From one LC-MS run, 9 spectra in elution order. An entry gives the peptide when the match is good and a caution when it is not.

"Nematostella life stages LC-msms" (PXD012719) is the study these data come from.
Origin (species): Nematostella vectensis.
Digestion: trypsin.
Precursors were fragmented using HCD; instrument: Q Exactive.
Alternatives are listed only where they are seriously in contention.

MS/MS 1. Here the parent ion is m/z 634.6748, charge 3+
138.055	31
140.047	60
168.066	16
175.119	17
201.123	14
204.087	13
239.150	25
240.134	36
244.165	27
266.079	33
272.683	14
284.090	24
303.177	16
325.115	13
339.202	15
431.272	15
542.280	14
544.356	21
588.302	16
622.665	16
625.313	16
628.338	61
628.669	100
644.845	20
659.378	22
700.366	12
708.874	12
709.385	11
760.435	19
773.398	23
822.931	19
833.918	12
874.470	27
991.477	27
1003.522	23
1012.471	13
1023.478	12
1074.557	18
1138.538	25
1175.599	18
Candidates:
1. QKVEQLTAENTDLKQR as its M+1 isotope (0.99)
Fragment ions:
parent-NH3 3+	628.669
parent-H2O 3+	628.338
b2-NH3	240.134
y7	874.470
b2-H2O	239.150
y8	1003.522
y13 2+	773.398
y5	659.378
y4	544.356
y11 2+	644.845
y14 2+	822.931
y6	760.435
y9	1074.557
y10	1175.599
y1	175.119
y2	303.177
y10 2+	588.302
b3-NH3	339.202
y3	431.272
y4 2+	272.683
y12 2+	708.874
y12-NH3 2+	700.366
b6-NH3	709.385

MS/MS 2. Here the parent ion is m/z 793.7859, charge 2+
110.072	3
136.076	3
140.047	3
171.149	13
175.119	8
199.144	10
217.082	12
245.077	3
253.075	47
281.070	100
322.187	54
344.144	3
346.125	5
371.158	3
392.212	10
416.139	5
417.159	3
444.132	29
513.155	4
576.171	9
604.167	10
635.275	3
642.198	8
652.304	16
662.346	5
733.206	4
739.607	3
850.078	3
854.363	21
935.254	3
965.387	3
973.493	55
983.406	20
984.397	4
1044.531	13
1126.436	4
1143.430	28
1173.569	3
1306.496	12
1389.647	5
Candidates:
1. C(+39.99)HYC(+57.02)ESDQSDFR (0.75)
Fragment ions:
b2	281.070
y2	322.187
a2	253.075
b3	444.132
y9	1143.430
y7	854.363
y8	983.406
y5	652.304
y10	1306.496
int(ES)	217.082
b4	604.167
a4	576.171
y1	175.119
a3	416.139
b5	733.206
imm(H)	110.072
y8-H2O	965.387
y5-NH3	635.275
imm(Y)	136.076

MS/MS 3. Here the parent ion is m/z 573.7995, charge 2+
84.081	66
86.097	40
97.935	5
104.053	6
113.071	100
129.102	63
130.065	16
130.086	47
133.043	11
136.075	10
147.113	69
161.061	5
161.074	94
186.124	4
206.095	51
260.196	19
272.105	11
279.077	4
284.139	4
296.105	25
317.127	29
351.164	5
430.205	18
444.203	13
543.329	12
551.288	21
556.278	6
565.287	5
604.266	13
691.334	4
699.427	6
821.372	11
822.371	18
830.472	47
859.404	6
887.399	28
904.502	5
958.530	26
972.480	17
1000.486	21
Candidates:
1. (+57.02)-MQMRPWLK (0.75)
2. M(+57.02)QMRPWLK (0.15)
Fragment ions (first sequence):
a1	161.074
y1	147.113
imm(K-NH3)	84.081
y1-H2O	129.102
y6	830.472
y1-NH3	130.086
imm(L/I)	86.097
b2	317.127
b6	887.399
y7	958.530
b7	1000.486
y2	260.196
b6 2+	444.203
b4	604.266
y4	543.329
y5	699.427
a6	859.404
imm(M)	104.053
b5 2+	351.164
parent-NH3 2+	565.287
int(PW)	284.139

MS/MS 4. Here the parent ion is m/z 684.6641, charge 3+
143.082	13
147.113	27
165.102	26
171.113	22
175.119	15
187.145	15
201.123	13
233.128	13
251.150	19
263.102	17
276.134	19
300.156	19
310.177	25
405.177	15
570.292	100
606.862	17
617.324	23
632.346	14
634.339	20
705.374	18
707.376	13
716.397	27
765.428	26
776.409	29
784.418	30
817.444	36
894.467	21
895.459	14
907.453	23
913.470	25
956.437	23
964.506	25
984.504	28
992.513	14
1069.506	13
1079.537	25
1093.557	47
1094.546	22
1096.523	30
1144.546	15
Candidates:
1. KIMFNAAMC(+57.02)AETLPYYK as its M+1 isotope (0.99)
Fragment ions:
y4	570.292
y6	784.418
b7	776.409
y8	984.504
y1	147.113
y2	310.177
y7	913.470
b8	907.453
b5	634.339
b6	705.374
y9	1144.546
y7-H2O	895.459

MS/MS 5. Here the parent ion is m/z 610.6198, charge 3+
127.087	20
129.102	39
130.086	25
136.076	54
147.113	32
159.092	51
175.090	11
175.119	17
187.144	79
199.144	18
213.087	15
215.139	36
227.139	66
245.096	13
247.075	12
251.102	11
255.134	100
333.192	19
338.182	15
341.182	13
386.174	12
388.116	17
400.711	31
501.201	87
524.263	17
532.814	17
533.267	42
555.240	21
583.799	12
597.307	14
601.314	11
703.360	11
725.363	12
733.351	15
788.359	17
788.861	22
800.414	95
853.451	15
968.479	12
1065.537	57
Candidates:
1. (+26.02)-IDMDYTPDKQYTWK (0.90)
Fragment ions:
b2	255.134
b4	501.201
a2	227.139
y8	1065.537
imm(Y)	136.076
imm(W)	159.092
y8 2+	533.267
y1-H2O	129.102
y1	147.113
y1-NH3	130.086
y12 2+ M+1	788.861
y2	333.192
y12 2+	788.359
y8-H2O 2+	524.263
int(PD)	213.087
y6	853.451
int(PDKQYT)	733.351
y4	597.307
int(PDK)	341.182
y9 2+	583.799
int(DM)	247.075
y7	968.479
b3	386.174
y5	725.363

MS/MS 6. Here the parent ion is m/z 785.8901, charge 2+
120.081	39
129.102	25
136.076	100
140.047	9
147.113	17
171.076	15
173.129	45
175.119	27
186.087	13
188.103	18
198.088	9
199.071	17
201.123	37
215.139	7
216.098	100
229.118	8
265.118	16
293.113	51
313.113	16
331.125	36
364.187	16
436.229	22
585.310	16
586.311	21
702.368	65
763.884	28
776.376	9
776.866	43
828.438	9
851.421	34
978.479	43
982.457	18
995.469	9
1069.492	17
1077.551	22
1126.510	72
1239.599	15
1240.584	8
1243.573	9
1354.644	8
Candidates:
1. SIYEVFEPSELEK as its M+1 isotope (0.99)
Fragment ions:
imm(Y)	136.076
y6	702.368
int(YE)	293.113
a2	173.129
y8	978.479
imm(F)	120.081
b2	201.123
y1-H2O	129.102
y9	1077.551
y1	147.113
b3	364.187
int(YE-CO)	265.118
int(EV)	229.118

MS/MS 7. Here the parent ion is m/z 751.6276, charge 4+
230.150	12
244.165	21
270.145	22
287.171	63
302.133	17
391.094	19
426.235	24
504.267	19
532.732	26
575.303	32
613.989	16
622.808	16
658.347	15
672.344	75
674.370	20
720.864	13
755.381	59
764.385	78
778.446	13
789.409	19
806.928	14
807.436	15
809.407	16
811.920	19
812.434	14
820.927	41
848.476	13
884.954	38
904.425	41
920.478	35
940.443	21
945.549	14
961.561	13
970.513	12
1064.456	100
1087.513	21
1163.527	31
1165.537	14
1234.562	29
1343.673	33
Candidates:
1. TKADLDSLRDEVPSIQAVC(+57.02)DDVADIEK as its M+1 isotope (0.90)
Fragment ions:
y9	1064.456
b14 2+	764.385
b12 2+	672.344
b14-H2O 2+	755.381
b15 2+	820.927
y8	904.425
b16 2+	884.954
b17 2+	920.478
b12	1343.673
y5	575.303
y10	1163.527
y11	1234.562
y9 2+	532.732
int(PSIQ)	426.235
y6	674.370
b15-H2O 2+	811.920
int(C(+57.02)DD)	391.094
y7	789.409
y4	504.267
b11 2+	622.808
b17 3+	613.989
b13 2+	720.864
b2	230.150

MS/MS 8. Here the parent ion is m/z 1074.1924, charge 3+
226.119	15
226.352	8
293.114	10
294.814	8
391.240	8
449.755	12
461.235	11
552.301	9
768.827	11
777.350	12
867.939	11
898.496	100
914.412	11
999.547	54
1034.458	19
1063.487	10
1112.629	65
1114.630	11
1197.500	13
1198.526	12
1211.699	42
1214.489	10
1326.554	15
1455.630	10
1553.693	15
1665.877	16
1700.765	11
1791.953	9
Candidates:
1. ERFNTQEEYEQVFGSYVITPQVLNEAK as its M+2 isotope (0.90)
Fragment ions:
y8	898.496
y10	1112.629
y9	999.547
y11	1211.699
b8	1034.458
y15	1665.877
int(PQ)	226.119
b12	1553.693
b10	1326.554
b9	1197.500
y8 2+	449.755
b12 2+	777.350
y4	461.235
b15-NH3 2+	914.412
b12-NH3 2+	768.827
b13	1700.765
int(EY)	293.114

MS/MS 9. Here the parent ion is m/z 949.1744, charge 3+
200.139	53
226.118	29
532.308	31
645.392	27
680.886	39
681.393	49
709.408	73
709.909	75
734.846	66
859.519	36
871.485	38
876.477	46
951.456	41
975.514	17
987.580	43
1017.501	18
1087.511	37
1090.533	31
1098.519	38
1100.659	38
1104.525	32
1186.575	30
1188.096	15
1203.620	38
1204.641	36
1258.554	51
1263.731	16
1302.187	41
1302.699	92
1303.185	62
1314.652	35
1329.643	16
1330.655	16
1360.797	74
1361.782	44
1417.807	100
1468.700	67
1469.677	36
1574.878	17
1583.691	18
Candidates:
1. (+43.01)-AKPGLSSFGESPAGVGPYLQTLIEGAKK (0.35)
Fragment ions:
y13	1417.807
y26 2+ M+1	1302.699
y13 2+ M+1	709.909
y12	1360.797
y13 2+	709.408
b16-NH3	1468.700
b16-NH3 2+	734.846
int(AK)	200.139
y12 2+ M+1	681.393
y9	987.580
y26 2+	1302.187
y12 2+	680.886
y10	1100.659
y17 2+	871.485
b11-NH3	1087.511
y8	859.519
b11	1104.525
y5	532.308
b2-NH3	226.118
y6	645.392
b10	1017.501
y11	1263.731
b14 M+1	1330.655
b14	1329.643